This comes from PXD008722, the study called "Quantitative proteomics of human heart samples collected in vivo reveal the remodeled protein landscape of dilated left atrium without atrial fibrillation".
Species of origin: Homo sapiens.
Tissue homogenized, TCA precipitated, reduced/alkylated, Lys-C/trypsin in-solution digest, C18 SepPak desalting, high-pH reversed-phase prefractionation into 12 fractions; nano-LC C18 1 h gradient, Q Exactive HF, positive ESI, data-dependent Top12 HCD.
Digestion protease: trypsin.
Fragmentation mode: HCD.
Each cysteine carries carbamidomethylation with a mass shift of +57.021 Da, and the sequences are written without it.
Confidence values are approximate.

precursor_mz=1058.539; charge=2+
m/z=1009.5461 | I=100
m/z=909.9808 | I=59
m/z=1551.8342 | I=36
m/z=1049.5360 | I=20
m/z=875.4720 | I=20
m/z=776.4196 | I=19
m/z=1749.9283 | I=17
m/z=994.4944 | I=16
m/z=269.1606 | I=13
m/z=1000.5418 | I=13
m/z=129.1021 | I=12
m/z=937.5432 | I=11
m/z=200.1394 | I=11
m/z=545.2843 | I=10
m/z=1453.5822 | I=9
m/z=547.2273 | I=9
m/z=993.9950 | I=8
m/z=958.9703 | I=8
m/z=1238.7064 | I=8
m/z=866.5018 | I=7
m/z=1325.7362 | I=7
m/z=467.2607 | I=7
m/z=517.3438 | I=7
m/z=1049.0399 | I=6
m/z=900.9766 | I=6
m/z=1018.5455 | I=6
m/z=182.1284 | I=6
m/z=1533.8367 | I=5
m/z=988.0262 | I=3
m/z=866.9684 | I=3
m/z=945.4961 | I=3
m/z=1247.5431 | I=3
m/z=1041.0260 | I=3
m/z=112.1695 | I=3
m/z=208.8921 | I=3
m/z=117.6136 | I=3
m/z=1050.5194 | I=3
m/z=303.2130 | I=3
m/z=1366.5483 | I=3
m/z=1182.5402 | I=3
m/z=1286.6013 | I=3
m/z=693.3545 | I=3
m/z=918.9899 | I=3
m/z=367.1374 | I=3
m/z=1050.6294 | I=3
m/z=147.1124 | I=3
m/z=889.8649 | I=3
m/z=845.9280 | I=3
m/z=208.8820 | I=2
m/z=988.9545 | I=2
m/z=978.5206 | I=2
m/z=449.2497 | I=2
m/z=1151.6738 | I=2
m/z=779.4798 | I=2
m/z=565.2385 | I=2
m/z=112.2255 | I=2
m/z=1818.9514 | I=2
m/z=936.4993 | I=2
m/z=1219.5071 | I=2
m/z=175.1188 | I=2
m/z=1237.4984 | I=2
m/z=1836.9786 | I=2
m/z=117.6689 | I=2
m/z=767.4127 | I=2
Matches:
- AKS[Phospho]PTPESSTIASYVTLRK | confident, 99%
Calculated monoisotopic mass: 2115.0613 Da
Intensity explained: 74%
Source protein: Pleckstrin homology domain-containing family A member 5 (PLEKHA5, Q9HAU0)
Organism: Homo sapiens
Measured neutral mass: 2115.063 Da
Ions assigned: {"y1-H2O": 129.1021, "y1": 147.1124, "b2-H2O": 182.1284, "b2": 200.1394, "b3-H3PO4": 269.1606, "y2": 303.2130, "b3": 367.1374, "b5-H3PO4": 467.2607, "y4": 517.3438, "b5-H2O": 547.2273, "b5": 565.2385, "b7-H3PO4": 693.3545, "y14-H2O²⁺": 767.4127, "y14²⁺": 776.4196, "y6": 779.4798, "y7": 866.5018, "y16²⁺": 875.4720, "y17-H3PO4²⁺": 909.9808, "b18-H3PO4²⁺": 936.4993, "y8": 937.5432, "y17²⁺": 958.9703, "p-H3PO4²⁺": 1009.5461, "p-H2O²⁺": 1049.5360, "y9": 1050.6294, "y10": 1151.6738, "y11": 1238.7064, "y12": 1325.7362, "y14-H2O": 1533.8367, "y14": 1551.8342, "y16": 1749.9283, "y17-H3PO4": 1818.9514}